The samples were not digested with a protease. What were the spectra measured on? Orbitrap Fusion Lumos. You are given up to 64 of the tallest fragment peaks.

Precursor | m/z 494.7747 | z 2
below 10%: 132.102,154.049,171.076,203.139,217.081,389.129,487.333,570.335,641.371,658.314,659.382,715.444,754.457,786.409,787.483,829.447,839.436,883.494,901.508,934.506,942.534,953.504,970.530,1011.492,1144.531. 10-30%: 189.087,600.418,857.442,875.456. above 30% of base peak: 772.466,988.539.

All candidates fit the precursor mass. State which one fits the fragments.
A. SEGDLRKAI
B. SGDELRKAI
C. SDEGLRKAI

Answer: A (SEGDLRKAI). Matches (b and y ions) = 12 for A, 9 for B and 9 for C.

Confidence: secure, 99%
Labelled peaks: 132.102 is y1; 203.139 is y2; 487.333 is y4; 600.418 is y5; 715.444 is y6; 772.466 is y7; 901.508 is y8; 217.081 is b2; 389.129 is b4; 658.314 is b6; 786.409 is b7; 857.442 is b8; 754.457 is y7-H2O; 883.494 is y8-H2O; 839.436 is b8-H2O; 189.087 is a2; 829.447 is a8; 988.539 is parent